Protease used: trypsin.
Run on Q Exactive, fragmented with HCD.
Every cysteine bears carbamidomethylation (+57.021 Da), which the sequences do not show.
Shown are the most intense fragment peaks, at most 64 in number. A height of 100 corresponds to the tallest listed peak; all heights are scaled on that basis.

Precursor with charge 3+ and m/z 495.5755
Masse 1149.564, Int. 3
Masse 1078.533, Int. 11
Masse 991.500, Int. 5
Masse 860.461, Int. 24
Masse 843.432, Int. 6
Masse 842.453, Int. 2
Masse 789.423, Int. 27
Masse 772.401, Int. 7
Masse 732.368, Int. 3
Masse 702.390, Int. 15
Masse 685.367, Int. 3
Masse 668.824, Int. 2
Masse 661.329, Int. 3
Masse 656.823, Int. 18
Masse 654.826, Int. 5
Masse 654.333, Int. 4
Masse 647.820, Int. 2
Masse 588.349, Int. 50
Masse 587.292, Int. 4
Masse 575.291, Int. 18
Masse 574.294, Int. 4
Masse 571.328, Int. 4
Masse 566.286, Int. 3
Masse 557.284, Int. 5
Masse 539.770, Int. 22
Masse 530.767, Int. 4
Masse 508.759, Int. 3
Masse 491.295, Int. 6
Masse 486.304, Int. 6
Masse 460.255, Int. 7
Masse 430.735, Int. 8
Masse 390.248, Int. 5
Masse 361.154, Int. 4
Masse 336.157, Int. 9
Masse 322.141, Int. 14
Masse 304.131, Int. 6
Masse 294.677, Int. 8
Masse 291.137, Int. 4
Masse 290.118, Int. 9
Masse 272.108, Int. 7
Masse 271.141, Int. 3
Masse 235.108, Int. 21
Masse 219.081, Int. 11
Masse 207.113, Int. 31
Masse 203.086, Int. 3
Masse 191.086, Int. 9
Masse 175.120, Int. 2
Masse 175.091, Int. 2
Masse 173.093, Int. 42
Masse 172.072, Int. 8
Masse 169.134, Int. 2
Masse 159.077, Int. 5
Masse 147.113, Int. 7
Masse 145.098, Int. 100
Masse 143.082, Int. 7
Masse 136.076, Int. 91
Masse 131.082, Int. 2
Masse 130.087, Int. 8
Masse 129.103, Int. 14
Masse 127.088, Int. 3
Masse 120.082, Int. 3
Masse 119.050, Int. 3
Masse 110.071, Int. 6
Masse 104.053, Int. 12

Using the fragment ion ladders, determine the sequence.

At charge 3+, a precursor m/z of 495.5755 gives a neutral mass of 1483.705 Da.

Beginning at water plus a proton (19.018), read the y ions from the C-terminus:
y1 147.113: +128.095 = K
y3 390.248: +243.135 = tentatively D + K, or R + S, order unknown
y4 491.295: +101.047 = T
y5 588.349: +97.054 = P
y6 702.390: +114.041 = N
y7 789.423: +87.033 = S
y8 860.461: +71.038 = A
y9 991.500: +131.039 = M
y10 1078.533: +87.033 = S
y11 1149.564: +71.031 = A
From the end of the y ladder to the whole peptide (MH+): 335.15 = an unread stretch

The b ions, taken from the N-terminus, build up from a proton (1.007):
b2 173.093: +172.086 = tentatively A + T, order unknown
b3 336.157: +163.064 = Y

Sequence with mass gaps: <gap 172.086>YASMASNPT<gap 243.135>K.

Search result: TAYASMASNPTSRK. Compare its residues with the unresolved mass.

172.086: TA, 172.085 by calculation
243.135: SR, 243.133 by calculation
Whole peptide: calculated 1483.709 Da, measured 1483.705.

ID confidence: 99%
Peak labels: imm(M) at 104.053; y1-H2O at 129.103; y1-NH3 at 130.087; AS-CO internal at 131.082; imm(Y) at 136.076; a2 at 145.098; y1 at 147.113; AS internal at 159.077; b2 at 173.093; MA-CO internal at 175.091; SM-CO internal at 191.086; MA internal at 203.086; AY-CO internal at 207.113; SM internal at 219.081; AY internal at 235.108; ASM-H2O internal at 272.108; ASM internal at 290.118; y5++ at 294.677; YAS-H2O internal at 304.131; YAS internal at 322.141; b3 at 336.157; ASMA internal at 361.154; y3 at 390.248; y8++ at 430.735; y4 at 491.295; y10-H2O++ at 530.767; y10++ at 539.770; y11-H2O++ at 566.286; y11++ at 575.291; y5 at 588.349; y12-H2O++ at 647.820; y12++ at 656.823; y6-NH3 at 685.367; y6 at 702.390; y7-NH3 at 772.401; y7 at 789.423; y8-H2O at 842.453; y8-NH3 at 843.432; y8 at 860.461; y9 at 991.500; y10 at 1078.533; y11 at 1149.564